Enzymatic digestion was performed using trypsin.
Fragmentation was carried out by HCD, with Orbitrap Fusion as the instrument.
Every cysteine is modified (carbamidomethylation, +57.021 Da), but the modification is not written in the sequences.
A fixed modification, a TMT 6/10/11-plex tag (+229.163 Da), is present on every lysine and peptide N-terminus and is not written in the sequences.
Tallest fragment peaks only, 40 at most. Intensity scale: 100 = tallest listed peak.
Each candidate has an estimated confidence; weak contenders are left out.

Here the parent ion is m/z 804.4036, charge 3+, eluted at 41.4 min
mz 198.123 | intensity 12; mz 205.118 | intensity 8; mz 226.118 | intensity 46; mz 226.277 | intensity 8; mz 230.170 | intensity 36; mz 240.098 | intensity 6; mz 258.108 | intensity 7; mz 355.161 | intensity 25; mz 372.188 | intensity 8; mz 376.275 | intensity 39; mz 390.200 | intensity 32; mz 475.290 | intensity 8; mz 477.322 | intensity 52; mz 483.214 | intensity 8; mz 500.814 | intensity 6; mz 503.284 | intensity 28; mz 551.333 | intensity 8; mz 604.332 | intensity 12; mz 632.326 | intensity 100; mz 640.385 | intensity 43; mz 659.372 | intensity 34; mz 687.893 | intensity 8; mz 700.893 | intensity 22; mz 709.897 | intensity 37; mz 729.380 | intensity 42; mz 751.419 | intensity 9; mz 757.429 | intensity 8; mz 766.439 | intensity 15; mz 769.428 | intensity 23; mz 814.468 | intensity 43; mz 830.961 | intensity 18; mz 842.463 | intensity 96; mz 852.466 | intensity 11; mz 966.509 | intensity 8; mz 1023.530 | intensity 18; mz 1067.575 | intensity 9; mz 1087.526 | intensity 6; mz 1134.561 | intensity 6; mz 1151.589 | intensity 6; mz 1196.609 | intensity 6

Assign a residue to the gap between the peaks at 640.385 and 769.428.
The peaks are 129.043 apart, matching glutamate (E) with residue mass 129.043.

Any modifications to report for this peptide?
Yes, as follows: oxidation on M12.

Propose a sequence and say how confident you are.
CLEPLPQEQGNM[Oxidation]EYTK
Posterior probability: 99%

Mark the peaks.
376.275	y1 +K
477.322	y2 +T
640.385	y3 +Y
769.428	y4 +E
1087.526	y7 +GNM[Oxidation]
390.200	b1 +C
503.284	b2 +L
632.326	b3 +E
729.380	b4 +P
842.463	b5 +L
1067.575	b7 +PQ
1196.609	b8 +E
751.419	y4-H2O
852.466	y5-CH4SO
966.509	y6-CH4SO
1023.530	y7-CH4SO
1151.589	y8-CH4SO
475.290	a2
604.332	a3
814.468	a5
198.123	PQ-CO internal
226.118	PQ internal
240.098	QE-H2O internal
258.108	QE internal
355.161	PQE internal
230.170	cleaved tag